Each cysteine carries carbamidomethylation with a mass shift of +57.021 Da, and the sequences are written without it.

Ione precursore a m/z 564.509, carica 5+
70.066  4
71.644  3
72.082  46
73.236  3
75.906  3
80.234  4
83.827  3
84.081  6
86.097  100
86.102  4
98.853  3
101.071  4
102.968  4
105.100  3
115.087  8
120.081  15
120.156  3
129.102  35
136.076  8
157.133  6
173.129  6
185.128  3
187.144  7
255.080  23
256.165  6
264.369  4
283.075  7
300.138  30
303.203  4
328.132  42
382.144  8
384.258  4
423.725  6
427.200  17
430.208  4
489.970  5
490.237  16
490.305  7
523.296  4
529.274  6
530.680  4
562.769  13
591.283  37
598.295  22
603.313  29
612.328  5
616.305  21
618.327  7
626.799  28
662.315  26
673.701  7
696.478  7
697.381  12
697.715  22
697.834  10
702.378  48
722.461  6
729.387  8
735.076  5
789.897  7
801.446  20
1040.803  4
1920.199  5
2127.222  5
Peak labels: 490.237 (y4), 618.327 (y5 +K), 423.725 (y7^2 +VE), 562.769 (y9^2 +YD), 591.283 (y10^2 +G), 626.799 (y11^2 +A), 662.315 (y12^2 +A), 697.834 (y13^2 +A), 789.897 (y15^2 +AL), 612.328 (y17^3 +KK), 673.701 (y19^3 +AL), 697.381 (y20^3 +A), 735.076 (y21^3 +L), 430.208 (b4), 529.274 (b5 +V), 616.305 (b6 +S), 729.387 (b7 +L), 598.295 (b6-H2O), 300.138 (b6-NH3^2), 157.133 (LA-CO internal), 185.128 (LA internal), 256.165 (LAA internal), 384.258 (AALK internal), 72.082 (imm. V), 84.081 (imm. K-NH3), 86.097 (imm. L/I), 136.076 (imm. Y), 697.715 (y20^3+i)
Sequence: ERSGVSLAALKKALAAAGYDVEKNNSR (confidence 99%)
PTMs: none
Calculated monoisotopic mass: 2817.5097 Da
Explained intensity: 57%
Precursor neutral mass: 2817.509 Da

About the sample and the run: Sample: Homo sapiens. Experimental condition: strain: U2OS; material: cells; method: SILAC labelling, Q Exactive. Enzyme: trypsin. The data were collected using HCD fragmentation.